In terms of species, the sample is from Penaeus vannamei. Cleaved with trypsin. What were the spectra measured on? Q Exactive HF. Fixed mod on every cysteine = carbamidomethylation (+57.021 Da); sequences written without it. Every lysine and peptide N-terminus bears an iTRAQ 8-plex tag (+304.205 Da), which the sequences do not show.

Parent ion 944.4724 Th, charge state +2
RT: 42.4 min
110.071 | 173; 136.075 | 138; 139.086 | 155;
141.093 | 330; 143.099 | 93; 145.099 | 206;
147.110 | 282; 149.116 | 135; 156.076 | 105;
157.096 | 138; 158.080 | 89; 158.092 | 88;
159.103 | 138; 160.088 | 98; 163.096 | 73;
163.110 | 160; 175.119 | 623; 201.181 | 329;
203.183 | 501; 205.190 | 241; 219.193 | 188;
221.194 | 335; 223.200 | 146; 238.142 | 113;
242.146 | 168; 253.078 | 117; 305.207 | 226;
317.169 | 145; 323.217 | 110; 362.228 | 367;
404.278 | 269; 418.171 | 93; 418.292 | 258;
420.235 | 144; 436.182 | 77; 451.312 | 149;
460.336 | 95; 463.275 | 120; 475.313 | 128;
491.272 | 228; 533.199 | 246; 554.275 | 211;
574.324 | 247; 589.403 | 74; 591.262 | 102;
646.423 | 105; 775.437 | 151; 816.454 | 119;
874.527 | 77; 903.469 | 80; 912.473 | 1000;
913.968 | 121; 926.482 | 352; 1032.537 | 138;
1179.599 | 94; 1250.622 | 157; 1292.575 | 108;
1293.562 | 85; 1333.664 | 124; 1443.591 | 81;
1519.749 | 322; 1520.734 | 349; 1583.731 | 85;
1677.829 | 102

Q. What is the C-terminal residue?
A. Residue: arginine (R).

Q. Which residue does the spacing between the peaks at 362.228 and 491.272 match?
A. A gap of 129.044 fits glutamate (E), residue mass 129.043.

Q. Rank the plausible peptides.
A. GEM[Oxidation]AFSELETQAVR - confident

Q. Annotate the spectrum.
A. 175.12: y1 | 574.32: y5 | 816.45: y7 | 1032.54: y9 | 1179.60: y10 | 1250.62: y11 | 362.23: b1 | 491.27: b2 | 158.09: y1-NH3 | 1333.66: y12-CH4SO | 463.28: a2 | 912.47: precursor-CH4SO^2+

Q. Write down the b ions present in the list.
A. b1 and b2.

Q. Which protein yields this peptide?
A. Peptidase M14 domain-containing protein (C7M84_018269, A0A3R7M0B1), residues 279 to 292.

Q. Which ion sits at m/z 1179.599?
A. You are looking at y10 at m/z 1179.599, which corresponds to the last 10 residues (FSELETQAVR), charge 1+.